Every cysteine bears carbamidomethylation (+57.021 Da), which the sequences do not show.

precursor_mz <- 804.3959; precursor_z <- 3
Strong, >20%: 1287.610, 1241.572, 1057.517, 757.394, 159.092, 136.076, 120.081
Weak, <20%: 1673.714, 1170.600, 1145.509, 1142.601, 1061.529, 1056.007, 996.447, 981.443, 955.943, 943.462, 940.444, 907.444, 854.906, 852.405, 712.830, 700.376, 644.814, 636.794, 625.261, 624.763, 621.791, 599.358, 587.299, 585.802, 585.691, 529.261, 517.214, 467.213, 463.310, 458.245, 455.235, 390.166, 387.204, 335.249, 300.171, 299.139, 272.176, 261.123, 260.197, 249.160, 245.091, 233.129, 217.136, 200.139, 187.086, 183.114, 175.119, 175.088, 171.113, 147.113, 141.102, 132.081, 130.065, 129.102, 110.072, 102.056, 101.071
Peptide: REFGPLGWNIPYEFNESDLK - 99%
Elemental formula: C112H159N27O33; Intensity explained: 59%; Bonds covered: 10 of 19; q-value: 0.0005; Protein's organism: Drosophila melanogaster; Observed mass: 2410.166 Da; Order taken from the database: R1-P5, P11-Y12, F14-D18
Fragment assignments: 1241.572 [y10] | 1057.517 [b9] | 159.092 [Imm-W] | 136.076 [Imm-Y] | 757.394 [b7] | 120.081 [Imm-F] | 852.405 [y7] | 1142.601 [a10] | 700.376 [b6] | 981.443 [y8] | 129.102 [y1-H2O] | 233.129 [internal PY-CO] | 1170.600 [b10] | 943.462 [b8] | 147.113 [y1] | 260.197 [y2] | 261.123 [internal PY] | 585.802 [b10++] | 171.113 [internal LG] | 587.299 [b5] | 390.166 [internal PYE] | 529.261 [b9++] | 102.056 [Imm-E]

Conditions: The sample analysed here came from Drosophila melanogaster. Experimental condition: strain: w1118; material: sperm from seminal vesicles; time: 7 days old; medium: cornmeal medium. The sample was digested using trypsin. Instrument for these spectra: Q Exactive.